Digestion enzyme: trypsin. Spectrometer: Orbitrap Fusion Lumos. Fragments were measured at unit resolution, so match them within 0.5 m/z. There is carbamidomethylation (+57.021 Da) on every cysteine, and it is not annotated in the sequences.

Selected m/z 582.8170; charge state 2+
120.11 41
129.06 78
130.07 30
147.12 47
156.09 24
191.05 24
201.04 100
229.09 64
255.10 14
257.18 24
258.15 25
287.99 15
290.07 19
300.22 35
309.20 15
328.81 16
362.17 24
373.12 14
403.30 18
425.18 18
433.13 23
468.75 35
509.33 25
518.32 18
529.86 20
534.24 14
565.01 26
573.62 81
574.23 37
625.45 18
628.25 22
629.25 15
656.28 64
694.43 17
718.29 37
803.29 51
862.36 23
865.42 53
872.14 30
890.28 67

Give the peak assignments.
147.12,y1
403.30,y3
718.29,y6
865.42,y7
433.13,y7 2+
468.75,y8 2+
229.09,b2
300.22,b3
890.28,b8
129.06,y1-H2O
257.18,y2-H2O
258.15,y2-NH3
201.04,a2
862.36,a8
518.32,y4 or b5
573.62,precursor-H2O 2+
120.11,F immonium

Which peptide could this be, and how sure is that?
DLAFAEDKKK, confident, 99%

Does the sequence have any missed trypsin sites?
2 (after K8 and K9).